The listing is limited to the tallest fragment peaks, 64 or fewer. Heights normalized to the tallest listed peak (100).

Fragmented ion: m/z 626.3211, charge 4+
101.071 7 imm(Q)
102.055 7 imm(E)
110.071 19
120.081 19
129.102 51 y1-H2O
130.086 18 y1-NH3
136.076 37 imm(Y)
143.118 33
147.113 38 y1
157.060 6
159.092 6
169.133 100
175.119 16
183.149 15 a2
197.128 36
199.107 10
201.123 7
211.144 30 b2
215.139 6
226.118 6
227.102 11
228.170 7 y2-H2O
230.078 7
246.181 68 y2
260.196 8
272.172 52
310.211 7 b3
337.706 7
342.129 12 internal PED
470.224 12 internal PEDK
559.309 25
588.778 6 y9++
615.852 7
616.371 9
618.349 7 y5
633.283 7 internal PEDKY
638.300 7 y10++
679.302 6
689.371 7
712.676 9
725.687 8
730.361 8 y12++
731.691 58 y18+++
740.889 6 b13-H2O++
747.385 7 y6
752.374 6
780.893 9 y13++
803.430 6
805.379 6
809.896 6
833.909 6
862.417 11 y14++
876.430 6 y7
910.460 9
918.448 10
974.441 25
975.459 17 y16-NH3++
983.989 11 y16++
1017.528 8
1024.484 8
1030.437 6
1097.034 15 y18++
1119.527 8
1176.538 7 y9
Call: IPVPEDKYTALVD[+57.0215]QEEKEDVK [0.65]
Observed mass: 2501.255 Da

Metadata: The sample was prepared from Mus musculus. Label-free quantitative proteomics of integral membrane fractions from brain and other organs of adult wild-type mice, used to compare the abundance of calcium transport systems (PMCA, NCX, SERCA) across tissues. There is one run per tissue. Sample conditions: genotype: wild type; material: bladder; extract: integral membrane fraction (carbonate-extracted); time: adult. The protein sample was treated with trypsin for digestion.